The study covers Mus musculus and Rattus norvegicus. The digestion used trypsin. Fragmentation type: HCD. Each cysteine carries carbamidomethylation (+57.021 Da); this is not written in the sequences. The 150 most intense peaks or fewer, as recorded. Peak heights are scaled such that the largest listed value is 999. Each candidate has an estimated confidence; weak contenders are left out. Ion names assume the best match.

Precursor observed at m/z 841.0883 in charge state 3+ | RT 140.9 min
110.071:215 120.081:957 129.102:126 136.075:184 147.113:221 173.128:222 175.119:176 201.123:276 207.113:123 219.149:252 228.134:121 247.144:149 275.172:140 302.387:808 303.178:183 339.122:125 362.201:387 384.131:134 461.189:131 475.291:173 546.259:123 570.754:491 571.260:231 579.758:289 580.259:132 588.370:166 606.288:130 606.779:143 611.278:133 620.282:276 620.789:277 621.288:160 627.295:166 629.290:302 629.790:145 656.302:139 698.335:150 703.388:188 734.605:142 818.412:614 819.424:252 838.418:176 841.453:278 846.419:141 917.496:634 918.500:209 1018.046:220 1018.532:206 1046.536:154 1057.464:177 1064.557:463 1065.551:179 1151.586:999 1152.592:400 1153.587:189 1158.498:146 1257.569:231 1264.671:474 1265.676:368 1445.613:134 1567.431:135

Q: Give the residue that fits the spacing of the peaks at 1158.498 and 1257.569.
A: Difference 99.071, in line with valine (V) (residue mass 99.068).

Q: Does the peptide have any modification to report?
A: Negative.

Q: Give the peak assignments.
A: 147.113 (y1), 275.172 (y3), 362.201 (y4), 475.291 (y5), 588.370 (y6), 703.388 (y7), 818.412 (y8), 917.496 (y9), 1064.557 (y10), 1151.586 (y11), 1264.671 (y12), 384.131 (b3), 698.335 (b6), 1057.464 (b9), 1158.498 (b10), 579.758 (b10²⁺), 1257.569 (b11), 629.290 (b11²⁺), 129.102 (y1-H2O), 201.123 (y2-NH3), 1046.536 (y10-H2O), 570.754 (b10-H2O²⁺), 620.282 (b11-H2O²⁺), 620.789 (b11-NH3²⁺), 219.149 (int(FV-CO)), 247.144 (int(FV)), 461.189 (int(ETET)), 110.071 (imm(H)), 120.081 (imm(F)), 571.260 (b10-H2O²⁺ iso1), 580.259 (b10²⁺ iso1), 621.288 (b11-NH3²⁺ iso1), 629.790 (b11²⁺ iso1), 819.424 (y8 iso1), 918.500 (y9 iso1), 1065.551 (y10 iso1), 1152.592 (y11 iso1), 1153.587 (y11 iso2), 1265.676 (y12 iso1)

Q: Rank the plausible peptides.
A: MDHSKVETETVLSFVDDIISGAK
Estimated confidence: 99%